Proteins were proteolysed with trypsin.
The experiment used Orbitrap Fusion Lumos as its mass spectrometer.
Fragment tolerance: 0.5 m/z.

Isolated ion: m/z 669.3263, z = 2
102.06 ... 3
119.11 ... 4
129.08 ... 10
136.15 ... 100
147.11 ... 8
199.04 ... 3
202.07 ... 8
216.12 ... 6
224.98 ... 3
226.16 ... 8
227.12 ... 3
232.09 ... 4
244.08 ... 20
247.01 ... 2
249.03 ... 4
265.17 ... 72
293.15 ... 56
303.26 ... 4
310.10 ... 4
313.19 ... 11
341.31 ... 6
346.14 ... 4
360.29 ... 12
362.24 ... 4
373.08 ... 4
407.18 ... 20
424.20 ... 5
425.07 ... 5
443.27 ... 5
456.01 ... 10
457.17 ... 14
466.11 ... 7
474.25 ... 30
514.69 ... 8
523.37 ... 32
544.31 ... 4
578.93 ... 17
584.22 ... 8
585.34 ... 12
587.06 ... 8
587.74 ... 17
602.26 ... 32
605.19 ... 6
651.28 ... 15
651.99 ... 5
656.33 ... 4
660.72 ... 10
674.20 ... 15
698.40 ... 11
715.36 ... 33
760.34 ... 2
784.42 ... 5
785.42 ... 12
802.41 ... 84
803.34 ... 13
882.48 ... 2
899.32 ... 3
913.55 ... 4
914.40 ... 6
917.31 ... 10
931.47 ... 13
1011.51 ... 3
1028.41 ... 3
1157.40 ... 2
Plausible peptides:
1. YENESLQNGRK: 99%
Molecular formula: C55H88N18O21
Precursor mass error: +0.7 ppm
Backbone bonds with an ion: 9 of 10
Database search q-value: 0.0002
Stretches of unproven order: Y1-E2
Peak identities: y7 at 802.41; a2 at 265.17; b2 at 293.15; y6 at 715.36; y9^2 at 523.37; y5 at 602.26; y4 at 474.25; b3 at 407.18; y10-18^2 at 578.93; y4-17 or y8-18^2 at 457.17; y8 at 931.47; y7 iso1 at 803.34; y5-17 at 585.34; y7-17 at 785.42; y3 at 360.29; y6-17 at 698.40; y1-18 at 129.08; y1 at 147.11; y8-17 at 914.40; b5-18 at 605.19; y7-18 at 784.42; y8-18 at 913.55; y2 at 303.26; y9-17 at 1028.41